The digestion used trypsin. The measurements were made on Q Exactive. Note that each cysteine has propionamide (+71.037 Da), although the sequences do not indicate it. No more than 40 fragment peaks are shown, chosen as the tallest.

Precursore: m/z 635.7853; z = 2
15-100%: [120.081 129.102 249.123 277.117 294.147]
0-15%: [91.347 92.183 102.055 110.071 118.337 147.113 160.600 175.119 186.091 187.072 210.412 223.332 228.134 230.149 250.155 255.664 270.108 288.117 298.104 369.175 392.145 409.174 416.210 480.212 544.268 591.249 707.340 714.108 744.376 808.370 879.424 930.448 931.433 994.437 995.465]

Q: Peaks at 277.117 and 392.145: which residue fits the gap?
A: Gap of 115.028 observed, consistent with residue mass 115.027 for aspartate (D).

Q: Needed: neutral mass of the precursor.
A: 1269.556 Da; that is (m/z − 1.00728) times 2.

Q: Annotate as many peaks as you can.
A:
| m/z | ion |
|---|---|
| 120.081 | imm. F |
| 249.123 | a2 |
| 277.117 | b2 |
| 294.147 | y2 |
| 129.102 | y1-H2O |
| 392.145 | b3 |
| 930.448 | y9-CH4SO |
| 147.113 | y1 |
| 102.055 | imm. E |
| 480.212 | y4 |
| 230.149 | y2-CH4SO |
| 591.249 | y5-NH3 |
| 879.424 | y8 |
| 409.174 | y3 |
| 228.134 | int VQ |
| 288.117 | int DAT |
| 707.340 | y6 |
| 270.108 | int DAT-H2O |
| 187.072 | int DA |

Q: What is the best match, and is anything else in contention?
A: FEDATVQADM(ox)K
P(correct): 99%

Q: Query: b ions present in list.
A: b2 and b3.

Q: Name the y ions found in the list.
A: y1, y2, y3, y4, y6 and y8.

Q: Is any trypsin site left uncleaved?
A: None present.

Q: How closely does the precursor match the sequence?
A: Taking 635.7846 as the calculated m/z, the error equals +1.0 ppm.